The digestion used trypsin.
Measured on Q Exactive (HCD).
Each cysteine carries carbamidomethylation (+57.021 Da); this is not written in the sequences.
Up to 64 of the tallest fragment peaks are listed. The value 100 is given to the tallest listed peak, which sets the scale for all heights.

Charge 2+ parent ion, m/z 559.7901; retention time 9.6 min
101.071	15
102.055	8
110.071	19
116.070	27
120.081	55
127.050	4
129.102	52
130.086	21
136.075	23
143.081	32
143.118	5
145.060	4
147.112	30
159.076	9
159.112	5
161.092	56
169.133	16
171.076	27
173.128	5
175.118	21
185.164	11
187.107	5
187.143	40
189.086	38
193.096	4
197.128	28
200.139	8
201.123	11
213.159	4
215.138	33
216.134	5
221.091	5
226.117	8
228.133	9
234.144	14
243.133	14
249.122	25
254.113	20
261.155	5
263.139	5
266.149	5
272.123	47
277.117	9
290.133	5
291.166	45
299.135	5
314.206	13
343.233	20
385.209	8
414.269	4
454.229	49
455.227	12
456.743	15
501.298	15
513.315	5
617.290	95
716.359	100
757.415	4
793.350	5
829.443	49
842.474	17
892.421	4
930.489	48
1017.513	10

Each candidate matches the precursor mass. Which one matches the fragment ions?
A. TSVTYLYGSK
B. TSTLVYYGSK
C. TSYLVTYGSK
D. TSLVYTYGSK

It's B: TSTLVYYGSK.

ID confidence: 0.99
Annotation: int. GS-H2O at 127.050 | y1-H2O at 129.102 | y1-NH3 at 130.086 | immonium Y at 136.075 | int. GS at 145.060 | y1 at 147.112 | a2 at 161.092 | b2-H2O at 171.076 | int. LV-CO at 185.164 | int. TL-CO at 187.143 | b2 at 189.086 | int. YG-CO at 193.096 | int. TL-H2O at 197.128 | int. LV at 213.159 | int. TL at 215.138 | y2-H2O at 216.134 | int. YG at 221.091 | y2 at 234.144 | int. VY at 263.139 | b3-H2O at 272.123 | b3 at 290.133 | y3 at 291.166 | int. TLV at 314.206 | b4-H2O at 385.209 | y4 at 454.229 | y8-H2O²⁺ at 456.743 | y5 at 617.290 | y6 at 716.359 | y7 at 829.443 | y8 at 930.489 | y9 at 1017.513